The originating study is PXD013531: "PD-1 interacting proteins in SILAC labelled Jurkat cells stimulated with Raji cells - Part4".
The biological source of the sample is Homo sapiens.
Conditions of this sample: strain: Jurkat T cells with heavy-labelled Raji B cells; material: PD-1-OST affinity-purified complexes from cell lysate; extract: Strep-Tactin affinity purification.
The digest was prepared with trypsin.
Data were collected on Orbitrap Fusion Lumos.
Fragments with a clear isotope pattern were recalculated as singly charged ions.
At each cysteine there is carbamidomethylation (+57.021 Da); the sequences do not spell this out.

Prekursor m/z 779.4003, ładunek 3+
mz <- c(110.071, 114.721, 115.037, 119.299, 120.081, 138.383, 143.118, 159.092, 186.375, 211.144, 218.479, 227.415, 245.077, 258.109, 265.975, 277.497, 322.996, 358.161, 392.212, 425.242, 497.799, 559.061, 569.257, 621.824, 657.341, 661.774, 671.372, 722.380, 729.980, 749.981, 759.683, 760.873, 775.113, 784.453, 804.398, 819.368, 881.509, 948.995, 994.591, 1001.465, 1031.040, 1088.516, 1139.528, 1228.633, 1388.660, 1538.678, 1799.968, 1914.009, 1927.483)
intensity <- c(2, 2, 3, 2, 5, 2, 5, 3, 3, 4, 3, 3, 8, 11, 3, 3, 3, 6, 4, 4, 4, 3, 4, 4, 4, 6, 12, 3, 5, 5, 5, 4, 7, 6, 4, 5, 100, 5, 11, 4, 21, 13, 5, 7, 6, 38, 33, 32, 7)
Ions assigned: 671.37 [y6]; 784.45 [y7]; 881.51 [y8]; 994.59 [y9]; 497.80 [y9^2]; 1799.97 [y16]; 1914.01 [y17]; 1031.04 [y18^2]; 949.00 [y17-NH3^2]; 258.11 [b3-H2O]; 211.14 [int LP]; 110.07 [immonium H]; 120.08 [immonium F]
Possible peptides: {"SSTFNSQEPHNILPLASSQIR(+10.01)": 0.90}
Modifications: a heavy SILAC label on R21; Chemical formula: C94[13C]6H160N26[15N]4O34; Calculated monoisotopic mass: 2335.1796 Da; Precursor mass error: -0.2 ppm; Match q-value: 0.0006; Source protein: Conserved oligomeric Golgi complex subunit 1 (COG1, Q8WTW3); Location: 890-910; Neutral mass: 2335.179 Da